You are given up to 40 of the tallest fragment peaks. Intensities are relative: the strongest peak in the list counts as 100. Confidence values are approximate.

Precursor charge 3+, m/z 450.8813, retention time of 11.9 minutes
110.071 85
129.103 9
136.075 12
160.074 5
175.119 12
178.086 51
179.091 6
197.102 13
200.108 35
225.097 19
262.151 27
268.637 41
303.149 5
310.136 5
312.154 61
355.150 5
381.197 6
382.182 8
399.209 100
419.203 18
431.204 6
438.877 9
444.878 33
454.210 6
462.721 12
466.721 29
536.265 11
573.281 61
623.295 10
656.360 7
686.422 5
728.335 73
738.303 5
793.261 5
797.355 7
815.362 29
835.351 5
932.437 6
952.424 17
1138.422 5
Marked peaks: H immonium = 110.07, Y immonium = 136.08, y1 = 175.12, a1 = 178.09, a1 M+1 = 179.09, internal-SH-CO = 197.10, y3 2+ = 200.11, internal-SH = 225.10, y2 = 262.15, y4 2+ = 268.64, y5-H2O 2+ = 303.15, internal-PPD = 310.14, y5 2+ = 312.15, y3-H2O = 381.20, y3-NH3 = 382.18, y3 = 399.21, b3 = 419.20, precursor-H2O 3+ = 444.88, y8 2+ = 466.72, y4 = 536.27, y10 2+ = 573.28, y5 = 623.30, b6 = 728.34, b7-H2O = 797.36, b7 = 815.36, y8 = 932.44, b8 = 952.42
Plausible peptides:
1. [Acetyl]-YGRPPDSHHSR: 99%
Modified residues: acetylation on the N-terminus | Chemical formula: C57H83N21O18 | Calculated monoisotopic mass: 1349.6225 Da | Precursor mass error: -0.3 ppm | Matched intensity: 90% | Taxon: Homo sapiens | Precursor neutral mass: 1349.622 Da

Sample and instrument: Sample organism: Homo sapiens. The peptides result from digestion with trypsin. Ions fragmented via HCD.